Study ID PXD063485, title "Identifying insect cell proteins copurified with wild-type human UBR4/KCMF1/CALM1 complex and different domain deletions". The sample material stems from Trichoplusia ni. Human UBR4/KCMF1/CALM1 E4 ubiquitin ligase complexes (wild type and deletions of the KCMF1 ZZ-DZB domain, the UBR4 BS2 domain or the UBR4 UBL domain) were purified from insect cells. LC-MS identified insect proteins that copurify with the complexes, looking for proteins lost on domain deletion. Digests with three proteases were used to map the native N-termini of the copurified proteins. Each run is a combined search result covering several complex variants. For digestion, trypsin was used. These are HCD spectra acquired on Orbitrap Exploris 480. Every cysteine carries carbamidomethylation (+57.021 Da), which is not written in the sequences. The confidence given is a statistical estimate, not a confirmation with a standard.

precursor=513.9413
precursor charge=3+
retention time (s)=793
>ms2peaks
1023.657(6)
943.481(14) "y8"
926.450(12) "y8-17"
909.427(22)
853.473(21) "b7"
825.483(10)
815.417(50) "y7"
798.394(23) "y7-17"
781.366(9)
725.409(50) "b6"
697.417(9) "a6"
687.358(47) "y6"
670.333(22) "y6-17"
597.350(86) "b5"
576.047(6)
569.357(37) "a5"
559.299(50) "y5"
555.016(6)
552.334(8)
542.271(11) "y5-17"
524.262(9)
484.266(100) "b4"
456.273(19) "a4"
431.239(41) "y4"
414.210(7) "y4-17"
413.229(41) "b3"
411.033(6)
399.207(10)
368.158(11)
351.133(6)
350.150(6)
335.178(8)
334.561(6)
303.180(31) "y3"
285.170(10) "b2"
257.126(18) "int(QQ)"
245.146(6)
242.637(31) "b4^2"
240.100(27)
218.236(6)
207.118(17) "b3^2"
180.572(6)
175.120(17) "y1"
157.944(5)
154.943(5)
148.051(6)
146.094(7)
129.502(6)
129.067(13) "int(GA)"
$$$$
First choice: RQQALQQQQQGAR
Confidence in the match: 99%
PTMs: none
Precursor mass error: -0.3 ppm
Intensity explained: 79%
Bonds covered: 10 of 12
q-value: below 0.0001
Protein match: Cyclin-T-like (LOC113504303, A0A7E5WQB7)
Position in protein: 351-363
Protein's organism: Trichoplusia ni
Precursor neutral mass: 1538.802 Da
Order not fixed by the main ion series: R1-Q2, G11-A12